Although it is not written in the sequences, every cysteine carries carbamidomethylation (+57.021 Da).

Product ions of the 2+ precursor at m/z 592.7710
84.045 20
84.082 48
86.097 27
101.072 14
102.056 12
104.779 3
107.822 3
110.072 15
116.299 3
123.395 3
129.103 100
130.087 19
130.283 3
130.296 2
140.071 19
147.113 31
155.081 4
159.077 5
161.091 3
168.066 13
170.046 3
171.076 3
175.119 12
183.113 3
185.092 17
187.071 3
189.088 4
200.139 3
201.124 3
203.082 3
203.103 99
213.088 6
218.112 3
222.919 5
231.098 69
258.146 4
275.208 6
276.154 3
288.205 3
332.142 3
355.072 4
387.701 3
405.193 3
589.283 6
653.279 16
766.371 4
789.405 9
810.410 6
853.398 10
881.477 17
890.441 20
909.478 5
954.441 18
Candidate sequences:
1) TETSLTM(+15.99)EEK, probability 99%
Modifications: oxidation on M7
Precursor mass error: -0.3 ppm
Explained intensity: 74%
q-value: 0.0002
Taxon: Sordaria macrospora
Measured neutral mass: 1183.527 Da
Identified fragments: 84.05: immonium E-H2O, 84.08: immonium K-NH3, 86.10: immonium L/I, 102.06: immonium E, 129.10: y1-H2O, 130.09: y1-NH3, 147.11: y1, 161.09: internal TS-CO, 171.08: internal TS-H2O, 183.11: internal SL-H2O, 189.09: internal TS, 201.12: internal SL, 203.10: a2, 213.09: b2-H2O, 231.10: b2, 258.15: y2-H2O, 276.15: y2, 332.14: b3, 405.19: y3, 589.28: y5-CH4SO, 653.28: y5, 766.37: y6, 853.40: y7, 890.44: y8-CH4SO, 954.44: y8

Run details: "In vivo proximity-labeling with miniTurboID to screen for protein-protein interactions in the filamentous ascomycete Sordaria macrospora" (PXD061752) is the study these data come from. The biological material was derived from Sordaria macrospora. Recorded for this sample: material: mycelium, biotin affinity-enriched proteins; medium: Biomalt maize medium. Cleaved with trypsin. Which instrument? Q Exactive HF. Peaks come from MaxQuant's processed lists, in which most multiply charged fragments are given as 1+.